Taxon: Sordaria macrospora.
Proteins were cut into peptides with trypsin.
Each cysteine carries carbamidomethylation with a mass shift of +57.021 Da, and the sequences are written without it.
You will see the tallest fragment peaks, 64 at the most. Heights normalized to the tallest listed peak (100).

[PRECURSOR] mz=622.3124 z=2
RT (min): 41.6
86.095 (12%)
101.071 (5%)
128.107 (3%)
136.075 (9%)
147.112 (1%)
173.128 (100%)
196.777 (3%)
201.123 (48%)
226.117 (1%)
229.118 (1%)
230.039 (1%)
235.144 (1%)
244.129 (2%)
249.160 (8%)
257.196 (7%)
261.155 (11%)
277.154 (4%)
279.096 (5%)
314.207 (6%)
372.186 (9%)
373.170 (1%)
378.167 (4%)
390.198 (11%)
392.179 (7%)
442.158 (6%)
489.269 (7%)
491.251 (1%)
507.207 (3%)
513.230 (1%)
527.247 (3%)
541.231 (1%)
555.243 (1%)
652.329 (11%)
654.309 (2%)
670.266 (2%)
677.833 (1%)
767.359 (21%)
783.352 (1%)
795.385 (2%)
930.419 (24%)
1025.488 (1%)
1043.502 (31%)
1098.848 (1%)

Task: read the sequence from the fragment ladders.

Precursor neutral mass is 1242.610 Da (m/z 622.3124, charge state 2+).

Start at 19.018 (water plus a proton) and follow the y series from the C-terminus:
y1 147.112: +128.094 = K
y2 261.155: +114.043 = N
y3 390.198: +129.043 = E
y4 489.269: +99.071 = V
y5 652.329: +163.060 = Y
y6 767.359: +115.030 = D
y7 930.419: +163.060 = Y
y8 1043.502: +113.083 = L/I
Beyond the last y ion, up to the whole peptide (MH+): 200.12 = tentatively L/I + S, or T + V, order unknown

b series | from N-terminus | start H+ (1.007):
b2 201.123: +200.116 = tentatively L/I + S, or T + V, order unknown
b3 314.207: +113.084 = L/I

These steps get as far as (200.116 Da)LYDYVENK, leaving the gaps open. L is written for L/I.

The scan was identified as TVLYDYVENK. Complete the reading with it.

TV accounts for the 200.116 gap (calc. 200.116).
The whole peptide comes to 1242.613 Da, against 1242.610 measured.

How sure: 99%
Peak identities:
147.11,y1
261.16,y2
390.20,y3
489.27,y4
652.33,y5
767.36,y6
930.42,y7
1043.50,y8
201.12,b2
314.21,b3
244.13,y2-NH3
372.19,y3-H2O
373.17,y3-NH3
1025.49,y8-H2O
173.13,a2
229.12,int(VE)
249.16,int(LY-CO)
277.15,int(LY)
279.10,int(YD)
378.17,int(DYV)
392.18,int(LYD)
442.16,int(YDY)
491.25,int(VLYD)
507.21,int(DYVE)
541.23,int(YDYV)
555.24,int(LYDY)
86.10,Imm-L/I
136.08,Imm-Y